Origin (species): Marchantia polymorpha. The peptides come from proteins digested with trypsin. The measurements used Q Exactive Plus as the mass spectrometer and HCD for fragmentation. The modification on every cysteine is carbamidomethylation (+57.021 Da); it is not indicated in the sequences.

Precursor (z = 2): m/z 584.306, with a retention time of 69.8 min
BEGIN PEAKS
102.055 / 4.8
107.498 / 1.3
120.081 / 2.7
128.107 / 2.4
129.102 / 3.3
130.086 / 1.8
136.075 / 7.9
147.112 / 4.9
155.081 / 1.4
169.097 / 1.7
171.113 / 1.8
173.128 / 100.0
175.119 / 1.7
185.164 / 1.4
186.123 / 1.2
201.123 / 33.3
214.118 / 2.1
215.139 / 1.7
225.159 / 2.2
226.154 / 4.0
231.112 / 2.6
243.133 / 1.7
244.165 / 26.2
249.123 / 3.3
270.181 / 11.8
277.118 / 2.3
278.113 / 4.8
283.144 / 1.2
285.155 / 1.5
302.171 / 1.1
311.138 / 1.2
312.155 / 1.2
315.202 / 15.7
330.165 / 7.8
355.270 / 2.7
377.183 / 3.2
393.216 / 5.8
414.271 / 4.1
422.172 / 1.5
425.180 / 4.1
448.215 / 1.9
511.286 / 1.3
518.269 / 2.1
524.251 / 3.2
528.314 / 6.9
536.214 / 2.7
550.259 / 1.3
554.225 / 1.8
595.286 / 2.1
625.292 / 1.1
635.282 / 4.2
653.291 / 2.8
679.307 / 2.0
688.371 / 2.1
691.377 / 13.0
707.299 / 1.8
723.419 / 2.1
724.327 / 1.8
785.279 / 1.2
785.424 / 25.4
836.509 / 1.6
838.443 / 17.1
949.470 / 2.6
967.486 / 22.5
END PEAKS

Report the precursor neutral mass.
First m/z − 1.00728, then × 2: 1166.597 Da.

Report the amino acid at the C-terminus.
K (lysine).

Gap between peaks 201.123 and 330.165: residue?
The residue mass of glutamate (E) is 129.043, which matches the gap of 129.042.

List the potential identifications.
SLEFYNVAPK (very high, 99%)

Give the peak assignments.
imm E at 102.06, imm F at 120.08, y1-H2O at 129.10, y1-NH3 at 130.09, imm Y at 136.08, y1 at 147.11, internal-AP at 169.10, internal-VA at 171.11, a2 at 173.13, internal-NV-CO at 186.12, b2 at 201.12, internal-NV at 214.12, internal-LE-CO at 215.14, y2-H2O at 226.15, internal-LE at 243.13, y2 at 244.17, internal-EF-CO at 249.12, internal-EF at 277.12, internal-YN at 278.11, internal-FY-CO at 283.14, internal-NVA at 285.16, a3 at 302.17, internal-FY at 311.14, b3-H2O at 312.16, y3 at 315.20, b3 at 330.17, internal-YNV at 377.18, y4 at 414.27, internal-FYN at 425.18, internal-YNVA at 448.22, y5-NH3 at 511.29, internal-FYNV at 524.25, y5 at 528.31, internal-EFYN at 554.23, y6 at 691.38, y7 at 838.44, y8-H2O at 949.47, y8 at 967.49

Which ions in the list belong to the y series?
y1, y2, y3, y4, y5, y6, y7 and y8.

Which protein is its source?
Expansin (Mp_1g22700, A0AAF6AT75), residues 232 to 241 (shared; other genes: 1).